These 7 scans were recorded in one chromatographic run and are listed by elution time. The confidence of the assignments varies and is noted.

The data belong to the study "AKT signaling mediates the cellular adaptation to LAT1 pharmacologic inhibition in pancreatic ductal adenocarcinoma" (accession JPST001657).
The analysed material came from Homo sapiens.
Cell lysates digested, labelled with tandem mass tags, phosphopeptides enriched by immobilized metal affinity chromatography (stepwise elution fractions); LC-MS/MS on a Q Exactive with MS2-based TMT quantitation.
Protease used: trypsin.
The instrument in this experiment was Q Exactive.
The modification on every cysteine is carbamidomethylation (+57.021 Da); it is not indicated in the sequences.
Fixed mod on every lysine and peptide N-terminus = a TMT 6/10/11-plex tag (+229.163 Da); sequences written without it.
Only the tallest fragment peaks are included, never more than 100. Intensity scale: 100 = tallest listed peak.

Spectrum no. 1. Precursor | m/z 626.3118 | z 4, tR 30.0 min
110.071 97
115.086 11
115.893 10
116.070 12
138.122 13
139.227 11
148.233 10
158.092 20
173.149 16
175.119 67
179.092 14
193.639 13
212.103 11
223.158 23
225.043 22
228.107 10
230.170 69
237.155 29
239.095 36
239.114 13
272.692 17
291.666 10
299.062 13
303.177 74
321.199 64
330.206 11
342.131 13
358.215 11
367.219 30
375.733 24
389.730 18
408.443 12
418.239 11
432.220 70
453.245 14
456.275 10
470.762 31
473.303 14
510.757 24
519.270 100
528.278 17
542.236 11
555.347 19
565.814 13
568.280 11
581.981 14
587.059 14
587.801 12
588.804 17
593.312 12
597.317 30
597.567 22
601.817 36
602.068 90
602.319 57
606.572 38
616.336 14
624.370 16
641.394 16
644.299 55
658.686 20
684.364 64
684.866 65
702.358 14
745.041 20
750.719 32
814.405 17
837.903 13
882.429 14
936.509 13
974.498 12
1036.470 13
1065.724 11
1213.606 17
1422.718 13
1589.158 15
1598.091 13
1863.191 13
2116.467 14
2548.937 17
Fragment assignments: 175.119: y1, 303.177: y2, 432.220: y3, 644.299: y5, 684.364: y9 2+, 193.639: b1 2+, 473.303: b2, 237.155: b2 2+, 158.092: y1-NH3, 456.275: b2-NH3, 555.347: b3-NH3, 641.394: b4-H3PO4, 321.199: b4-H3PO4 2+, 389.730: b5-H3PO4 2+, 418.239: b6-H3PO4 2+, 342.131: internal-PDE, 110.071: imm(H), 230.170: cleaved tag, 684.866: y9 2+ iso1
Leading candidate: RSVS[+79.9663]HGSNHTQKPDEQR at M+1 (confidence 90%)

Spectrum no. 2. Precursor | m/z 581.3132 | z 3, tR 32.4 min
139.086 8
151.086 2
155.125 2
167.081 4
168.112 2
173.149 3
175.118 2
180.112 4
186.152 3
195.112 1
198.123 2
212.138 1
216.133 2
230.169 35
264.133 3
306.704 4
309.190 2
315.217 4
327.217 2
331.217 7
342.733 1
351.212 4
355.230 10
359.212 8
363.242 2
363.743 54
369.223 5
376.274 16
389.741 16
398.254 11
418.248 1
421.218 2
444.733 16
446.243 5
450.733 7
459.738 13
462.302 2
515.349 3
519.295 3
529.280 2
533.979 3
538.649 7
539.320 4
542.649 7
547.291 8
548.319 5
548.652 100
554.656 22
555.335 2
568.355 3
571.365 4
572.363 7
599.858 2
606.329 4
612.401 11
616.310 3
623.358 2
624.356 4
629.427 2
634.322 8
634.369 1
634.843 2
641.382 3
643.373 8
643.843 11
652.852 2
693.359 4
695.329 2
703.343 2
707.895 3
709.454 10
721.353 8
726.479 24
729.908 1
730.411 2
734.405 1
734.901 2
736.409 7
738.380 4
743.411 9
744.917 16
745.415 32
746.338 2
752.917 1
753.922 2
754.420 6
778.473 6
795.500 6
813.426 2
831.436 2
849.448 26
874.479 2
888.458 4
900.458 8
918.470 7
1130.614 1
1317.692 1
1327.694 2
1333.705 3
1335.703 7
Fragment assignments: 376.274: y1, 629.427: y3, 315.217: y3 2+, 726.479: y4, 363.743: y4 2+, 359.212: b1, 849.448: b5, 515.349: y2-NH3, 612.401: y3-NH3, 306.704: y3-NH3 2+, 709.454: y4-NH3, 355.230: y4-NH3 2+, 795.500: y5-H3PO4, 398.254: y5-H3PO4 2+, 643.373: y9-H3PO4 2+, 831.436: b5-H2O, 918.470: b6-H3PO4, 634.843: b9-H3PO4 2+, 331.217: a1, 548.652: precursor-H3PO4 3+, 195.112: internal-PP, 351.212: internal-PPR, 230.169: cleaved tag
Leading candidate: ETEFLS[+79.9663]PPRK (confidence 99%)
Mass error: -2.3 ppm; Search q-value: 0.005; Peptide ends: one end was not made by the enzyme

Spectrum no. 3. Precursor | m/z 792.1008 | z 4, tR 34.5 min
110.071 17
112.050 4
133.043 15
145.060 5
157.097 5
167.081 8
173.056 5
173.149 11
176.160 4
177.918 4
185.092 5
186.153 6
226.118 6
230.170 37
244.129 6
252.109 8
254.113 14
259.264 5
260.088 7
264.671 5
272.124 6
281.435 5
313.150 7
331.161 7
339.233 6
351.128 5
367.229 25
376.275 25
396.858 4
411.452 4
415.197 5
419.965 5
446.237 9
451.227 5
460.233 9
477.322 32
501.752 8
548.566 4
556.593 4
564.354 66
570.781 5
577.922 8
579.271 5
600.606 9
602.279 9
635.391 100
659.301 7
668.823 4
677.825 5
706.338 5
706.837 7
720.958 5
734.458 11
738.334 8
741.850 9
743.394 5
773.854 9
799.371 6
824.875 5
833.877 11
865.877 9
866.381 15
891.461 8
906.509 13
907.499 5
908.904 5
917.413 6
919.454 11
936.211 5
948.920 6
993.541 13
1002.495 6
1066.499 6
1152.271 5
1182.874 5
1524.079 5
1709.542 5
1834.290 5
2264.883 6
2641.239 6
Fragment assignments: 376.275: y1, 477.322: y2, 564.354: y3, 635.391: y4, 734.458: y5, 906.509: y7, 993.541: y8, 367.229: b1, 919.454: b7, 460.233: b7 2+, 1066.499: b8, 602.279: b9 2+, 659.301: b10 2+, 738.334: b12 2+, 773.854: b13 2+, 451.227: b7-H2O 2+, 1002.495: b8-CH4SO, 865.877: b15-H3PO4 2+, 339.233: a1, 891.461: a7, 145.060: internal-N[+0.9840]G-CO, 157.097: internal-GV, 167.081: internal-PS-H2O, 173.056: internal-N[+0.9840]G, 185.092: internal-PS, 252.109: internal-HN, 254.113: internal-PSS-H2O, 260.088: internal-SN[+0.9840]G, 272.124: internal-PSS, 110.071: imm(H), 133.043: imm(C(cam)), 230.170: cleaved tag, 866.381: b15-H3PO4 2+ iso1
Leading candidate: HGPSSSHM[+15.9949]HNTGADS[+79.9663]PSCSN[+0.9840]GVASTK (confidence 90%)
Mass error: +1.5 ppm

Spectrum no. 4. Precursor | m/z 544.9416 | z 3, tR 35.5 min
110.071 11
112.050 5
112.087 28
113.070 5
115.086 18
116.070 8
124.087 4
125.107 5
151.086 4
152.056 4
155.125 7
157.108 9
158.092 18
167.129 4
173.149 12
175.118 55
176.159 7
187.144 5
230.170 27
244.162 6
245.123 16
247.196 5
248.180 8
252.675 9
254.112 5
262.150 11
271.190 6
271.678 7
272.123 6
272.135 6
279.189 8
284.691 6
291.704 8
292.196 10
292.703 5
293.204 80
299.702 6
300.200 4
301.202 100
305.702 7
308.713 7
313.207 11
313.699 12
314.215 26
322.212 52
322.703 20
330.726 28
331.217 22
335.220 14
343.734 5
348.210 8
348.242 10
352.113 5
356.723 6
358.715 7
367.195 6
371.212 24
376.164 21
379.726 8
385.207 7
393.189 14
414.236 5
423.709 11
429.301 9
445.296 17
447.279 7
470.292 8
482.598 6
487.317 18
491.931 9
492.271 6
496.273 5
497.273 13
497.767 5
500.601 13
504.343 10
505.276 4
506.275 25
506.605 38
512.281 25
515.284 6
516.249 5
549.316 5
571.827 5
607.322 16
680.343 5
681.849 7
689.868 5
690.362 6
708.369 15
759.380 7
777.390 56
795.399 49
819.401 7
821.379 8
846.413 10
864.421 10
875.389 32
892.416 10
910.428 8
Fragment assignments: 175.118: y1, 262.150: y2, 393.189: y3, 506.275: y4, 607.322: y5, 708.369: y6, 331.217: b1, 487.317: b2, 244.162: b2 2+, 322.212: b3 2+, 379.726: b4 2+, 157.108: y1-H2O, 158.092: y1-NH3, 245.123: y2-NH3, 376.164: y3-NH3, 690.362: y6-H2O, 777.390: y7-H3PO4, 892.416: y8-H3PO4, 470.292: b2-NH3, 313.207: b3-H2O 2+, 313.699: b3-NH3 2+, 371.212: b4-NH3 2+, 414.236: b5-H3PO4 2+, 515.284: b7-H3PO4 2+, 571.827: b8-H3PO4 2+, 512.281: precursor-H3PO4 3+, 112.087: imm(R-NH3), 230.170: cleaved tag
Leading candidate: TRRN[+0.9840]S[+79.9663]TTIMSR (confidence 90%)
Mass error: +0.7 ppm

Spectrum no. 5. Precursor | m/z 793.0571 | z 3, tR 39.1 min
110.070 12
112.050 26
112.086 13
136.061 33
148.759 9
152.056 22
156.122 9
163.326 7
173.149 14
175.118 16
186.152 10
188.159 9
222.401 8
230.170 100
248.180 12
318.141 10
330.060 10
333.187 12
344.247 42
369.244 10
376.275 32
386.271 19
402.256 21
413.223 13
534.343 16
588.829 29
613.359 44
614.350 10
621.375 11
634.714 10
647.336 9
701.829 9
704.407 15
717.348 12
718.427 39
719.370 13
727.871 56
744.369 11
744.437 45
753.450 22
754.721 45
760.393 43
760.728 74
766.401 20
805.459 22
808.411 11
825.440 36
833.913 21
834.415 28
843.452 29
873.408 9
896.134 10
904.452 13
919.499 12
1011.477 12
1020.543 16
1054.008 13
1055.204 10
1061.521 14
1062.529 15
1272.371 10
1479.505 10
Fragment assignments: 376.275: y1, 534.343: y3, 621.375: y4, 718.427: y5, 805.459: y6, 919.499: y7, 1020.543: y8, 588.829: y9 2+, 386.271: b1, 613.359: b4-H3PO4, 825.440: b6-H3PO4, 413.223: b6-H3PO4 2+, 112.086: imm(R-NH3), 230.170: cleaved tag
Leading candidate: RSAS[+79.9663]PDYNRTNSPSSAK at M+1 (confidence 80%); else RS[+79.9663]ASPDYNRTNSPSSAK at M+1 (confidence 10%)
The peaks do not settle the modification site.

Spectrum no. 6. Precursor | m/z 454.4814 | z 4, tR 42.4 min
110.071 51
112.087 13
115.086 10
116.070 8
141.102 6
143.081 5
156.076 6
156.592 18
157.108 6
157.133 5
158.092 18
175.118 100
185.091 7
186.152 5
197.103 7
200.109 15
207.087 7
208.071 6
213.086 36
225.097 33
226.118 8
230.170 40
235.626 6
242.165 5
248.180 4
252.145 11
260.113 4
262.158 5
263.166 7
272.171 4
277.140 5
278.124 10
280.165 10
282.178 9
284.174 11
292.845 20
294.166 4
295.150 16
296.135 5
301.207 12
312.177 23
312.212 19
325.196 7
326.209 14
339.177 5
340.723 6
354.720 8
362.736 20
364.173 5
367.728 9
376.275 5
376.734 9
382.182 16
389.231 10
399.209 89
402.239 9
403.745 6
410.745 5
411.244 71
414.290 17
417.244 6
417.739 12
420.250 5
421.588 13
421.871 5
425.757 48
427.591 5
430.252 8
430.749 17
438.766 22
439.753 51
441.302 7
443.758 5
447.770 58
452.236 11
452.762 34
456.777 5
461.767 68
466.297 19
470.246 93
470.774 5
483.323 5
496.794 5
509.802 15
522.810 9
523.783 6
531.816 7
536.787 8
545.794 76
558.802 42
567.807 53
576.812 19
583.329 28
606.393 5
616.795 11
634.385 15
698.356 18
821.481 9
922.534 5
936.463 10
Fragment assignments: 175.118: y1, 312.177: y2, 156.592: y2 2+, 399.209: y3, 200.109: y3 2+, 470.246: y4, 235.626: y4 2+, 583.329: y5, 698.356: y6, 483.323: b2, 242.165: b2 2+, 326.209: b4 2+, 376.734: b5 2+, 616.795: b9 2+, 157.108: y1-H2O, 158.092: y1-NH3, 294.166: y2-H2O, 295.150: y2-NH3, 382.182: y3-NH3, 452.236: y4-H2O, 466.297: b2-NH3, 282.178: b3-NH3 2+, 634.385: b4-NH3, 367.728: b5-H2O 2+, 821.481: b6-H3PO4, 411.244: b6-H3PO4 2+, 922.534: b7-H3PO4, 461.767: b7-H3PO4 2+, 567.807: b9-H3PO4 2+, 185.091: internal-PD-CO, 197.103: internal-SH-CO, 207.087: internal-SH-H2O, 213.086: internal-PD, 225.097: internal-SH, 278.124: internal-ASH-H2O, 296.135: internal-ASH, 325.196: internal-RPA, 110.071: imm(H), 112.087: imm(R-NH3), 230.170: cleaved tag
Leading candidate: PRPATS[+79.9663]TPDLASHR (confidence 45%); else PRPATST[+79.9663]PDLASHR (confidence 30%); else PRPAT[+79.9663]STPDLASHR (confidence 25%)
The peaks do not settle the modification site.

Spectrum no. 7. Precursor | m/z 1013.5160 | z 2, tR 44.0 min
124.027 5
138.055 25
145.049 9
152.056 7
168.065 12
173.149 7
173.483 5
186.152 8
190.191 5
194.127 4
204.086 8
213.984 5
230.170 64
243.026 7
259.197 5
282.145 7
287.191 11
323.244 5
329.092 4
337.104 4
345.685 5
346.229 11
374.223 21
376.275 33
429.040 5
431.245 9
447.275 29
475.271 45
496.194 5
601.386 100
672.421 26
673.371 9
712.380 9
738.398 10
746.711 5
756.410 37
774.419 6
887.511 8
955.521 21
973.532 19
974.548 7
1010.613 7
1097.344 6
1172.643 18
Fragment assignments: 376.275: y1, 601.386: y3, 672.421: y4, 887.511: y6, 974.548: y7, 1172.643: y9, 287.191: b1, 374.223: b2, 475.271: b3, 673.371: b5, 756.410: b6-H3PO4, 259.197: a1, 346.229: a2, 447.275: a3, 230.170: cleaved tag
Leading candidate: GSTPTT[+79.9663]PTSSQAPQK (confidence 95%)
Mass error: -0.5 ppm; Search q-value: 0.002; Peptide ends: one end was not made by the enzyme